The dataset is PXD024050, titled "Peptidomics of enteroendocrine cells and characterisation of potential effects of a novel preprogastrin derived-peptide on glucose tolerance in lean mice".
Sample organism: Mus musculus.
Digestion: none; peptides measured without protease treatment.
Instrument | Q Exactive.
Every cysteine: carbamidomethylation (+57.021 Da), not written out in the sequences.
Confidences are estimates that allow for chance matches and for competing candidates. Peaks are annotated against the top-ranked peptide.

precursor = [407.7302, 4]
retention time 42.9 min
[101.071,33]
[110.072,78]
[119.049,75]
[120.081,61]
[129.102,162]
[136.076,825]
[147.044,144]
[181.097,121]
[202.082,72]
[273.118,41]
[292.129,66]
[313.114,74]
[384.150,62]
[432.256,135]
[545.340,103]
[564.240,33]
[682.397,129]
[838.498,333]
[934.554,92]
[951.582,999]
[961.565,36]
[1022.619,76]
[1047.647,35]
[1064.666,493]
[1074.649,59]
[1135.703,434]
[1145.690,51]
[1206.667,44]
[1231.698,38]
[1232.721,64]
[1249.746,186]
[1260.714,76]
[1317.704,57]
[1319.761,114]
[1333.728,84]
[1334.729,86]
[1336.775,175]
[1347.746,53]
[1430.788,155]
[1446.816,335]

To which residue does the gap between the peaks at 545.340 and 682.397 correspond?
With a residue mass of 137.059, histidine (H) matches the gap of 137.057.

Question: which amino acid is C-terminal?
It is leucine or isoleucine (L/I).

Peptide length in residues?
14 amino acid residues.

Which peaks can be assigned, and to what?
432.256 (y4) | 545.340 (y5 +L) | 682.397 (y6 +H) | 838.498 (y7 +R) | 951.582 (y8 +L) | 1064.666 (y9 +I) | 1135.703 (y10 +A) | 1249.746 (y11 +N) | 1336.775 (y12 +S) | 292.129 (b2 +YQ) | 564.240 (b5 +SNA) | 934.554 (y8-17) | 1047.647 (y9-17) | 1232.721 (y11-17) | 1319.761 (y12-17) | 1446.816 (y13-18) | 202.082 (int(SN)) | 273.118 (int(SNA)) | 101.071 (immonium Q) | 110.072 (immonium H) | 136.076 (immonium Y)

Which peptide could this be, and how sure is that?
  YQSNAILRHLGRSL [0.99]

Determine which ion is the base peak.
The ion y8 accounts for m/z 951.582: the last 8 residues (LRHLGRSL), charge 1+.

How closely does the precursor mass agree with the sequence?
Theory gives m/z 407.7311; the error is then -2.3 ppm.

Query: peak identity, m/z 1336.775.
The annotation at m/z 1336.775 is y12, which stands for the last 12 residues (SNAILRHLGRSL), charge 1+.